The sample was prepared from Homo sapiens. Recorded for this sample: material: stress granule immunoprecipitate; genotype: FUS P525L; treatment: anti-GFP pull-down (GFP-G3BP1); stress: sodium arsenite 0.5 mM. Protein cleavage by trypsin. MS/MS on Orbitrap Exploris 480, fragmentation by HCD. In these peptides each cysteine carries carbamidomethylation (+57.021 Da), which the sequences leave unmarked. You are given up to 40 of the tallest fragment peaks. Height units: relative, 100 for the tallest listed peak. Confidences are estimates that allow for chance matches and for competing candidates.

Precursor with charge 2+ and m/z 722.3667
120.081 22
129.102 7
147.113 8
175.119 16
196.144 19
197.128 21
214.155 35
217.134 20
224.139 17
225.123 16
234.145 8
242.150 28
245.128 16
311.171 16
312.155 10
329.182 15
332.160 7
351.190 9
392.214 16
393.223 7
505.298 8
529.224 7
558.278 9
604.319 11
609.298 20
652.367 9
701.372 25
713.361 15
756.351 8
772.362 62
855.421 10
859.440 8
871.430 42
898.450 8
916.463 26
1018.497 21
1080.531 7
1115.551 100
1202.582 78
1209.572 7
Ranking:
  QLSPFVYSEFAR [99%]
Mods: none; Formula: C68H98N16O19; Share of listed intensity explained: 72%; Bond coverage: 8 of 11; Species: Homo sapiens; Peptide ends: one end was not made by the enzyme
Fragment ions:
175.12: y1
393.22: y3
609.30: y5
772.36: y6
871.43: y7
1018.50: y8
1115.55: y9
558.28: y9++
1202.58: y10
242.15: b2
329.18: b3
224.14: b2-H2O
225.12: b2-NH3
311.17: b3-H2O
312.16: b3-NH3
214.16: a2
713.36: prec-H2O++
217.13: int PF-CO
245.13: int PF
332.16: int SPF
120.08: Imm-F